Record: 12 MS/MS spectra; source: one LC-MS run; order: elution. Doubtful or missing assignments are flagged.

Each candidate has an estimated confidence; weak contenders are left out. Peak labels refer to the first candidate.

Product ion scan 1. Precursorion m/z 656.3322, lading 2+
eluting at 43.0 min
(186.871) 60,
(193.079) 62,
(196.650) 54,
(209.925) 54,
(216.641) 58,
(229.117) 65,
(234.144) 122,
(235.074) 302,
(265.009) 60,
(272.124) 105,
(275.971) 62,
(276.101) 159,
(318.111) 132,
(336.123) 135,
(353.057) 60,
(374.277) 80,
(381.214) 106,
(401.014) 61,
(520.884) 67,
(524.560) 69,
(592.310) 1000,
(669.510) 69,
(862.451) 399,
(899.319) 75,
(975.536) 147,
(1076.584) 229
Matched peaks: 374.277 (y_3), 862.451 (y_7), 975.536 (y_8), 1076.584 (y_9), 235.074 (b_2), 336.123 (b_3), 272.124 (b_3-CH4SO), 318.111 (b_3-H2O)
Match: SM[+15.9949]TITEEEVKK picked at isotope +1
Confidence: 0.85
Neutral mass: 1310.650 Da (M+1 peak)

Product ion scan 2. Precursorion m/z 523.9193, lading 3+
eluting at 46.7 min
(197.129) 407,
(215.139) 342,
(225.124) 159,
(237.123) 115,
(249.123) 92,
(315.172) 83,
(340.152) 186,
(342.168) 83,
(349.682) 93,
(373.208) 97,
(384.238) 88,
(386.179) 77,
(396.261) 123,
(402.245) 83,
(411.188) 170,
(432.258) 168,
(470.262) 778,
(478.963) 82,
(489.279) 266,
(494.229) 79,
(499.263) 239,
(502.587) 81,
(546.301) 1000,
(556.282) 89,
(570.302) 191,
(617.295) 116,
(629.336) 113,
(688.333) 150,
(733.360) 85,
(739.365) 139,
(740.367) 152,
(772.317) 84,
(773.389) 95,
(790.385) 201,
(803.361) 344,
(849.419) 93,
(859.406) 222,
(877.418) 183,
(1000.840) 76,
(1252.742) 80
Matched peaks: 432.258 (y_4), 489.279 (y_5), 546.301 (y_6), 384.238 (b_3), 499.263 (b_4), 570.302 (b_5), 733.360 (b_6), 790.385 (b_7), 877.418 (b_8), 629.336 (y_7-CH4SO), 773.389 (y_9-CH4SO), 859.406 (b_8-H2O), 849.419 (a_8), 502.587 (precursor-CH4SO³⁺), 386.179 (internal NRN[+0.9840])
Match: INRN[+0.9840]AYGSM[+15.9949]GGGSLR
Confidence: 0.90
Lower-ranked matches: IN[+0.9840]RNAYGSM[+15.9949]GGGSLR, probability 0.10
Localization is not certain.
Neutral mass: 1568.736 Da

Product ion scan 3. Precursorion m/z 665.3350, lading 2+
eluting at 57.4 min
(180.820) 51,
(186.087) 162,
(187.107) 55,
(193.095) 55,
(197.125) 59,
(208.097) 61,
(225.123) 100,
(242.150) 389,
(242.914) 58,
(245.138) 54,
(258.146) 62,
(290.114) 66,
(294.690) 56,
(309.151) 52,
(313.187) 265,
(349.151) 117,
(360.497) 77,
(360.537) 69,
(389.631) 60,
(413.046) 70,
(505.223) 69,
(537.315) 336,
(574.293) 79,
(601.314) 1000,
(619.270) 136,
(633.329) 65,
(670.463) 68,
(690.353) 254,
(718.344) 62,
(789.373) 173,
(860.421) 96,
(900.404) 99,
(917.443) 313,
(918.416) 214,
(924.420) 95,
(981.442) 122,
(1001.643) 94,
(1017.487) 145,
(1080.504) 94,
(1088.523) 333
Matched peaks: 505.223 (y_4), 619.270 (y_5), 718.344 (y_6), 789.373 (y_7), 918.416 (y_8), 1017.487 (y_9), 1088.523 (y_10), 242.150 (b_2), 313.187 (b_3), 258.146 (y_2-NH3), 900.404 (y_8-H2O), 225.123 (b_2-NH3)
Match: LQAVEAVNDDQK
Confidence: 0.99
Neutral mass: 1328.655 Da

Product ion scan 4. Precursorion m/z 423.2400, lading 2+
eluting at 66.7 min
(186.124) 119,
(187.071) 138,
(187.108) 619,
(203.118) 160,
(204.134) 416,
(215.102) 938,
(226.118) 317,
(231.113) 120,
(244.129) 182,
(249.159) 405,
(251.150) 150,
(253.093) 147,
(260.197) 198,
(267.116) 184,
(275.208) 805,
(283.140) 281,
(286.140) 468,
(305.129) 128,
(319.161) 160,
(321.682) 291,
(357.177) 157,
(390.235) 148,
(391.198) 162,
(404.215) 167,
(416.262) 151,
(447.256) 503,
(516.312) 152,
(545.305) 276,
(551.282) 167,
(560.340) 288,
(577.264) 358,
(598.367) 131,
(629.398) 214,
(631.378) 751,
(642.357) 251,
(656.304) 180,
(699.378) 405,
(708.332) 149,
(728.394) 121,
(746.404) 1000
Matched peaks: 275.208 (y_2), 390.235 (y_3), 447.256 (y_4), 560.340 (y_5), 631.378 (y_6), 746.404 (y_7), 215.102 (b_2), 286.140 (b_3), 728.394 (y_7-H2O), 187.108 (a_2), 187.071 (internal DA), 244.129 (internal DK), 357.177 (internal DALG)
Match: VDALGDKK
Confidence: 0.99
Neutral mass: 844.465 Da

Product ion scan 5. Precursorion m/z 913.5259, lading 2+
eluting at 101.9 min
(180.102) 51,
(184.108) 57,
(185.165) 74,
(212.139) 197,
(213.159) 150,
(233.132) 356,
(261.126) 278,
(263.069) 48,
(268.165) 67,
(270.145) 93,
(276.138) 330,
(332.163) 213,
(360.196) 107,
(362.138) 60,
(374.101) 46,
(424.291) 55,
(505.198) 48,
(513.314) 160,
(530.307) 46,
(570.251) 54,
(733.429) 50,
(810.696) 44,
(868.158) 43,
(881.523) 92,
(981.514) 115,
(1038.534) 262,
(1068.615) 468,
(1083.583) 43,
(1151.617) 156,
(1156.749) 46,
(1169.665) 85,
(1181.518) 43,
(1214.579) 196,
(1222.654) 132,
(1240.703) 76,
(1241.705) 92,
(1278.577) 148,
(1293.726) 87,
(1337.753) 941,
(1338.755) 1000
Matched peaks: 530.307 (y_6), 1068.615 (y_12), 1169.665 (y_13), 1240.703 (y_14), 1337.753 (y_15), 733.429 (y_16²⁺), 213.159 (b_2), 360.196 (b_3), 424.291 (b_4-CH4SO), 185.165 (a_2), 270.145 (internal PAT), 1241.705 (y_14+i), 1338.755 (y_15+i)
Match: VLM[+15.9949]KPATPGTGLIAGGAVR picked at isotope +1
Confidence: 0.90
Neutral mass: 1825.037 Da (M+1 peak)

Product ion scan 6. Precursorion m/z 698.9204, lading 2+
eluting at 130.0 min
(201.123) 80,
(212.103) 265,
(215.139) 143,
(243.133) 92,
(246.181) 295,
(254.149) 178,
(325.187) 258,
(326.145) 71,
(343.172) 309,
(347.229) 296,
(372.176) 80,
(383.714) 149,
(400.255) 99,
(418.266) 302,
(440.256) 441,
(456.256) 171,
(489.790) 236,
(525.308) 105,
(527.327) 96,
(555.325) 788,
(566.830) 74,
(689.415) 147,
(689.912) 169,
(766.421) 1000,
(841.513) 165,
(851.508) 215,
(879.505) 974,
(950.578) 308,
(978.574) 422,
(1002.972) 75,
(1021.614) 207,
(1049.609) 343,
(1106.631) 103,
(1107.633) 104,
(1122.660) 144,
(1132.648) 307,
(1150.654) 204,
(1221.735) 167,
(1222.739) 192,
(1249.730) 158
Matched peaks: 246.181 (y_2), 347.229 (y_3), 418.266 (y_4), 841.513 (y_8), 343.172 (b_3), 456.256 (b_4), 555.325 (b_5), 766.421 (b_7), 383.714 (b_7²⁺), 879.505 (b_8), 440.256 (b_8²⁺), 978.574 (b_9), 489.790 (b_9²⁺), 1049.609 (b_10), 525.308 (b_10²⁺), 1150.654 (b_11), 1249.730 (b_12), 400.255 (y_4-H2O), 326.145 (b_3-NH3), 1132.648 (b_11-H2O), 566.830 (b_11-H2O²⁺), 527.327 (a_5), 851.508 (a_8), 950.578 (a_9), 1021.614 (a_10), 1122.660 (a_11), 1221.735 (a_12), 689.415 (precursor-H2O²⁺), 689.912 (precursor-NH3²⁺), 201.123 (internal TV), 212.103 (internal PN), 325.187 (internal PNL), 1222.739 (a_12+i)
Match: RADLVPNLVATVK picked at isotope +1
Confidence: 0.99
Neutral mass: 1395.826 Da (M+1 peak)

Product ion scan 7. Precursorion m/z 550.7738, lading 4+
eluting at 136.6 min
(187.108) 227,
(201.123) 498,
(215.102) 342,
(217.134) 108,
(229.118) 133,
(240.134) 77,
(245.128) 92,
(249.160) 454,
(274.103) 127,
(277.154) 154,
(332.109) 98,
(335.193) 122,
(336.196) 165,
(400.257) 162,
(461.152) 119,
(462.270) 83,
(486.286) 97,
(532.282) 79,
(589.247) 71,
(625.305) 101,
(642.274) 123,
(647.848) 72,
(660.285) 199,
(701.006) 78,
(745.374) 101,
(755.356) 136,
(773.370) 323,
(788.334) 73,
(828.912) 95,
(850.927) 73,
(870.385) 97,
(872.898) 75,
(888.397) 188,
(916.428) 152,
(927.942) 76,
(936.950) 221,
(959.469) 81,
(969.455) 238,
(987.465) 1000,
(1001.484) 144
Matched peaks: 400.257 (y_4), 828.912 (y_15²⁺), 936.950 (y_17²⁺), 701.006 (y_19³⁺), 215.102 (b_2), 788.334 (b_7), 916.428 (b_8), 987.465 (b_9), 927.942 (y_17-H2O²⁺), 969.455 (b_9-H2O), 187.108 (a_2), 959.469 (a_9), 332.109 (internal SED), 461.152 (internal SEDE)
Match: VDISEDEKAIYLSADIPGVK with a calcium ion in place of two protons (+37.947 Da); the site is not settled
Confidence: 0.40
Neutral mass: 2199.066 Da

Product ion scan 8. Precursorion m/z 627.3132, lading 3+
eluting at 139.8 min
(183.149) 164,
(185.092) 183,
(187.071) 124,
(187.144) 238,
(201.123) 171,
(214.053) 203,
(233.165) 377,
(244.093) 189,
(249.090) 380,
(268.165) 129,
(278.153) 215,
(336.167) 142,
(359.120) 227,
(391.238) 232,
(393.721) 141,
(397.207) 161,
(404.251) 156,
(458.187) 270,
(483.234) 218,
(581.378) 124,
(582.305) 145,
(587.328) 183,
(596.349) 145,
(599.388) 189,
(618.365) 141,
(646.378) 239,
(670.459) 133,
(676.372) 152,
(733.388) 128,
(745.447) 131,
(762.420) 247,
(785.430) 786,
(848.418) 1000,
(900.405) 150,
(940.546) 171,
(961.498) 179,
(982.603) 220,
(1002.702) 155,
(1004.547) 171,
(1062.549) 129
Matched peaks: 278.153 (y_2), 391.238 (y_3), 618.365 (y_5), 733.388 (y_6), 848.418 (y_7), 961.498 (y_8), 1062.549 (y_9), 268.165 (b_3), 397.207 (b_4), 900.405 (b_9-H2O), 359.120 (internal DDQ), 458.187 (internal DDQV)
Match: GPIEFDSATIDDQVLMK picked at isotope +1
Confidence: 0.99
Neutral mass: 1878.918 Da (M+1 peak)

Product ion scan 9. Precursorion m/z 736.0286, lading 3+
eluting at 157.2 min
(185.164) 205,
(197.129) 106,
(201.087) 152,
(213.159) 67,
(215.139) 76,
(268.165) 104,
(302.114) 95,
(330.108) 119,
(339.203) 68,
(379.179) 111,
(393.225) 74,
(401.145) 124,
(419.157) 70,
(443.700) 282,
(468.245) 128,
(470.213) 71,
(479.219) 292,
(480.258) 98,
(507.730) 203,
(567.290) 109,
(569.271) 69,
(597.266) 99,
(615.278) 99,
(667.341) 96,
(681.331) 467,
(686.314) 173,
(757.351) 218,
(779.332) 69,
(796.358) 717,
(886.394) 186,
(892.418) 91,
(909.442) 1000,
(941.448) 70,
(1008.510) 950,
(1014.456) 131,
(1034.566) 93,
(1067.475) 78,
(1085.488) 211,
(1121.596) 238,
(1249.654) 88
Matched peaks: 393.225 (y_3), 480.258 (y_4), 567.290 (y_5), 681.331 (y_6), 796.358 (y_7), 909.442 (y_8), 1008.510 (y_9), 1121.596 (y_10), 1249.654 (y_12), 419.157 (b_3), 615.278 (b_5), 686.314 (b_6), 757.351 (b_7), 886.394 (b_8), 1014.456 (b_10), 1085.488 (b_11), 779.332 (y_7-NH3), 892.418 (y_8-NH3), 330.108 (b_2-H2O), 401.145 (b_3-H2O), 597.266 (b_5-H2O), 1067.475 (b_11-H2O), 185.164 (internal IV-CO), 197.129 (internal PV), 201.087 (internal AE), 213.159 (internal IV), 268.165 (internal APV), 339.203 (internal APVA), 468.245 (internal PVAAE)
Match: EW[+31.9898]APVAAEAGAIVIDNSSAFR
Confidence: 0.90
Neutral mass: 2205.064 Da

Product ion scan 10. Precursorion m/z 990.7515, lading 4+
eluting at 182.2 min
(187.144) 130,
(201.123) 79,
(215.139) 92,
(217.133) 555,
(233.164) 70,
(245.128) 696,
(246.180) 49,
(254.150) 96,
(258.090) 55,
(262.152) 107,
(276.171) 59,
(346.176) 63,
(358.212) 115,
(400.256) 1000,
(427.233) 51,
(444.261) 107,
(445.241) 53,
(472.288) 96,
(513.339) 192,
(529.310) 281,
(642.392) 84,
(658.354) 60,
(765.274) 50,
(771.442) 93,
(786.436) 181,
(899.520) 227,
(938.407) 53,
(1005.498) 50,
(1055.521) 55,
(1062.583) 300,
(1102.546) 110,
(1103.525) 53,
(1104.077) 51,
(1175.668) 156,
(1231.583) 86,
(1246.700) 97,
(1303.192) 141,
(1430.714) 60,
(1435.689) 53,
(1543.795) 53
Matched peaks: 246.180 (y_2), 400.256 (y_4), 513.339 (y_5), 786.436 (y_8), 899.520 (y_9), 1062.583 (y_10), 1175.668 (y_11), 1246.700 (y_12), 1303.192 (y_24²⁺), 215.139 (b_2), 187.144 (a_2), 201.123 (internal IS), 217.133 (internal PF-CO), 245.128 (internal PF), 254.150 (internal PGV), 276.171 (internal FK), 346.176 (internal TPF), 358.212 (internal PFI), 444.261 (internal PAFK), 445.241 (internal PFIS), 658.354 (internal PAFKVD)
Match: LTPFISSMGSMMAPAFKVDISEDEKAIYLSADIPGVK picked at isotope +1
Confidence: 0.90
Neutral mass: 3958.977 Da (M+1 peak)

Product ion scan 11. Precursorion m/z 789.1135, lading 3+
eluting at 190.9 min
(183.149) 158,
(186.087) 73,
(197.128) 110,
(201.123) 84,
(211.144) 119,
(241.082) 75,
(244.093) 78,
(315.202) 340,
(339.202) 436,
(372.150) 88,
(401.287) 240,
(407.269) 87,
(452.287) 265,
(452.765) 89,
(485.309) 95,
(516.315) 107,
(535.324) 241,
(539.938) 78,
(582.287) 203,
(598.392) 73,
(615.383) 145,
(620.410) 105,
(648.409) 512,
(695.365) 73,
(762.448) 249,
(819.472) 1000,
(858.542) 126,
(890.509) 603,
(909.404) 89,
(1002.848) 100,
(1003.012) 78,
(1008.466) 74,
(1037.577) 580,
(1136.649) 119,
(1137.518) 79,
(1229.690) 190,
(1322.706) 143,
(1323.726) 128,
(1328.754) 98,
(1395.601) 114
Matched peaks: 401.287 (y_3), 516.315 (y_4), 615.383 (y_5), 762.448 (y_6), 819.472 (y_7), 890.509 (y_8), 1037.577 (y_9), 1136.649 (y_10), 1322.706 (y_12), 197.128 (b_2), 407.269 (b_4), 535.324 (b_5), 648.409 (b_6), 858.542 (b_8), 1229.690 (b_12), 1328.754 (b_13), 620.410 (a_6), 183.149 (internal PI-CO), 186.087 (internal GQ), 211.144 (internal PI), 339.202 (internal PIQ), 372.150 (internal GQGE), 452.287 (internal PIQI), 582.287 (internal PIGQGE)
Match: PVPIQIPIGQGEVFAGFVDLIR
Confidence: 0.99
Neutral mass: 2364.319 Da

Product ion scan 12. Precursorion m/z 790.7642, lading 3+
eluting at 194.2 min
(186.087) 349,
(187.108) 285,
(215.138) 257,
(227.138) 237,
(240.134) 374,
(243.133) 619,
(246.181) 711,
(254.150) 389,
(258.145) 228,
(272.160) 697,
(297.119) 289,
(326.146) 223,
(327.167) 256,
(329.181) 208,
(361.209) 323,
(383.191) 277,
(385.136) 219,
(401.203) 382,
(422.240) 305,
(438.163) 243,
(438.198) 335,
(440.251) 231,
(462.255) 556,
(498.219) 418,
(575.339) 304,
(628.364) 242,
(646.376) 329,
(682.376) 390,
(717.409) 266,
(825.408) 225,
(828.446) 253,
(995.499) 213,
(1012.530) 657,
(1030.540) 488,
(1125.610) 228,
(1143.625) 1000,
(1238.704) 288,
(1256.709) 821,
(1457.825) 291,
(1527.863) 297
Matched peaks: 246.181 (y_2), 361.209 (y_3), 462.255 (y_4), 575.339 (y_5), 646.376 (y_6), 717.409 (y_7), 828.446 (y_8), 1030.540 (y_10), 1143.625 (y_11), 1256.709 (y_12), 1527.863 (y_15), 272.160 (b_3), 401.203 (b_4), 628.364 (y_6-H2O), 1012.530 (y_10-H2O), 1125.610 (y_11-H2O), 1238.704 (y_12-H2O), 254.150 (b_3-H2O), 383.191 (b_4-H2O), 498.219 (b_5-NH3), 825.408 (b_9-H2O), 186.087 (internal NA), 187.108 (internal SV), 215.138 (internal LT), 240.134 (internal ASV-H2O), 243.133 (internal LE), 258.145 (internal ASV), 329.181 (internal AASV)
Match: SALENAASVASILLTTE[-18.0106]AAITDVK
Confidence: 0.45
Lower-ranked matches: SALENAASVASILLT[-18.0106]TEAAITDVK, probability 0.20; SALENAASVASILLTT[-18.0106]EAAITDVK, probability 0.20
Localization is not certain.
Neutral mass: 2369.271 Da

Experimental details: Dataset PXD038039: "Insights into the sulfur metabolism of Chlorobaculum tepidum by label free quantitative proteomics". Sample organism: Chlorobaculum tepidum TLS. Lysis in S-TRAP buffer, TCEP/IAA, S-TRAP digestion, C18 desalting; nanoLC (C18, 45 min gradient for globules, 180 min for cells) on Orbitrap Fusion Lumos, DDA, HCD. Conditions of this sample: material: whole cell lysate; time: 40 hours post incubation. Digestion was done with trypsin. Spectra were acquired by HCD fragmentation.